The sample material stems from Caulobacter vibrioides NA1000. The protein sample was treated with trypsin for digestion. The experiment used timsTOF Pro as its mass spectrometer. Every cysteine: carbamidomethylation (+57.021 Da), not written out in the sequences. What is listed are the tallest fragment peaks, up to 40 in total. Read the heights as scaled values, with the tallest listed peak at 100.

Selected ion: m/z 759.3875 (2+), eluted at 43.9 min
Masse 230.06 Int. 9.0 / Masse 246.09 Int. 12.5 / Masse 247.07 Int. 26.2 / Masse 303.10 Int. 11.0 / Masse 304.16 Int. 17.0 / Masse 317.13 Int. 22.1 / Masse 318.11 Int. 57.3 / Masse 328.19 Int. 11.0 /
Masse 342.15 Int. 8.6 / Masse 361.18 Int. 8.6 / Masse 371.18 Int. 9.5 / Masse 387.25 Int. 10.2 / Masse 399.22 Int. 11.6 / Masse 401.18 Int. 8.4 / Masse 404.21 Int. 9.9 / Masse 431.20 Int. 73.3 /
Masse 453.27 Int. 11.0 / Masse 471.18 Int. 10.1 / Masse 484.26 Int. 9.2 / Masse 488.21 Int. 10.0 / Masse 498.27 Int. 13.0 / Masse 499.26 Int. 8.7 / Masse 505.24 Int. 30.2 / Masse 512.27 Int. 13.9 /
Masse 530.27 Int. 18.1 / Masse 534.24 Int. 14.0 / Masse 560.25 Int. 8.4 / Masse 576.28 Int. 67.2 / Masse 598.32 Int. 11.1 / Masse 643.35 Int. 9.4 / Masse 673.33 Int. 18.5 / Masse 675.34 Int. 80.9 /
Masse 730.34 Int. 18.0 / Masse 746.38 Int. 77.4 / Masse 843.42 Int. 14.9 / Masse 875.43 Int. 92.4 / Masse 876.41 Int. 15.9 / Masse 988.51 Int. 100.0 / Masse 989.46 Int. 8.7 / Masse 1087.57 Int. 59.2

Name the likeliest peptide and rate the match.
N[Deamidated]MALVLEAVASNER
Confidence: secure
Other possibilities: none in contention

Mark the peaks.
247.07 [b2], 304.16 [y2], 318.11 [b3], 401.18 [y3-NH3], 431.20 [b4], 488.21 [y4-NH3], 505.24 [y4], 530.27 [b5], 576.28 [y5], 643.35 [b6], 675.34 [y6], 746.38 [y7], 843.42 [b8], 875.43 [y8], 988.51 [y9], 1087.57 [y10]

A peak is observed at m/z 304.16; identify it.
m/z 304.16 is y2: the last 2 residues (ER), charge 1+.

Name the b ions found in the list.
b2, b3, b4, b5, b6 and b8.

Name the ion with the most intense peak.
For m/z 988.51, the assignment is y9: the last 9 residues (LEAVASNER), charge 1+.